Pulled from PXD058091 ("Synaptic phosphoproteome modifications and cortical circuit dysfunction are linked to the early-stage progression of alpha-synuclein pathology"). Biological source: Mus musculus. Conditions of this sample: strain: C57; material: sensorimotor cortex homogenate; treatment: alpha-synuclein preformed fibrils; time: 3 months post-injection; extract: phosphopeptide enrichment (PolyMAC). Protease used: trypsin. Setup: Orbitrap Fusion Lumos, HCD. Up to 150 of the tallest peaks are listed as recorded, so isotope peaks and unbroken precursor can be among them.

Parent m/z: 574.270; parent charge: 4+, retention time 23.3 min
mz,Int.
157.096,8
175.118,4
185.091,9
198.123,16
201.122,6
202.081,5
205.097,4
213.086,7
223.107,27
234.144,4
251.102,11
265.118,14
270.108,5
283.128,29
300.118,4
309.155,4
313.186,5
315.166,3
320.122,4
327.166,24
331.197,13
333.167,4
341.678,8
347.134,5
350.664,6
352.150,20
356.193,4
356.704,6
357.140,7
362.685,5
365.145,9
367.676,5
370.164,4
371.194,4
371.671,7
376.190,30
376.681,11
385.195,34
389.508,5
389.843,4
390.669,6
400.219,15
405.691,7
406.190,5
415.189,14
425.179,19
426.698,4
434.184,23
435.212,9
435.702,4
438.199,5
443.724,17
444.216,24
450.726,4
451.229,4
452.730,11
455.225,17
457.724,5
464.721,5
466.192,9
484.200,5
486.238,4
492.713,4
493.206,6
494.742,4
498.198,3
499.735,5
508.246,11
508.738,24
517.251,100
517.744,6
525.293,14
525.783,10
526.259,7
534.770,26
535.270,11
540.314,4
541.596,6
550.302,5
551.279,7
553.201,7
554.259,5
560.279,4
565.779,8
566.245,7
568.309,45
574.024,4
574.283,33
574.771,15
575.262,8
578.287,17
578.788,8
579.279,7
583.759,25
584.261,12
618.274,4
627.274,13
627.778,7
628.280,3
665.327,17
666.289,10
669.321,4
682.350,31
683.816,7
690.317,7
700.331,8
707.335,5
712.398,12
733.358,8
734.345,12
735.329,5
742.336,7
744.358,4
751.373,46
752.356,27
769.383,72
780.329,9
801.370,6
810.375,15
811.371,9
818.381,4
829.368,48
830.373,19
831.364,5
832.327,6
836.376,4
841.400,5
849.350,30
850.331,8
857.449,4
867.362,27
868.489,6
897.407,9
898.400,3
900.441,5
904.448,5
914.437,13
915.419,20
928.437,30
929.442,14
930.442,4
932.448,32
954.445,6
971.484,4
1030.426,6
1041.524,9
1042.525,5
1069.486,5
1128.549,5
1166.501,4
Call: SPERTEEVLSPDGSPSKS(+79.97)PSK
Conf.: 90%
Theoretical neutral mass: 2293.0475 Da
Explained intensity: 27%
Cleavages seen: 11 of 20
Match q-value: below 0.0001
Source protein: Gamma-adducin (Add3, Q9QYB5)
Protein's organism: Mus musculus
Measured neutral mass: 2293.051 Da
Matched peaks: a2 at 157.096, b2 at 185.091, y2 at 234.144, PDG internal at 270.108, SPD internal at 300.118, y3-H2O at 313.186, y3 at 331.197, b6²⁺ at 350.664, y7-H3PO4²⁺ at 356.704, SPDG internal at 357.140, y11³⁺ at 389.508, y11³⁺ isotope at 389.843, y4-H3PO4 at 400.219, y7²⁺ at 405.691, y7²⁺ isotope at 406.190, b7²⁺ at 415.189, b8²⁺ at 464.721, y4 at 498.198, y11-H3PO4²⁺ at 534.770, y11-H3PO4²⁺ isotope at 535.270, b5-NH3 at 554.259, y12-H3PO4²⁺ at 578.287, y12-H3PO4²⁺ isotope at 578.788, y11²⁺ at 583.759, y11²⁺ isotope at 584.261, y12-H2O²⁺ at 618.274, y12²⁺ at 627.274, y12²⁺ isotope at 627.778, y12²⁺ 2nd isotope at 628.280, y13²⁺ at 683.816, b6 at 700.331, y7-H3PO4 at 712.398, PERTEE internal at 742.336, a7 at 801.370, y7 at 810.375, y7 isotope at 811.371, b7 at 829.368, b7 isotope at 830.373, y8 at 897.407, a8 at 900.441, b8 at 928.437, b8 isotope at 929.442, b8 2nd isotope at 930.442, y10-H3PO4 at 971.484, b9 at 1041.524, b9 isotope at 1042.525, b10 at 1128.549, y11 at 1166.501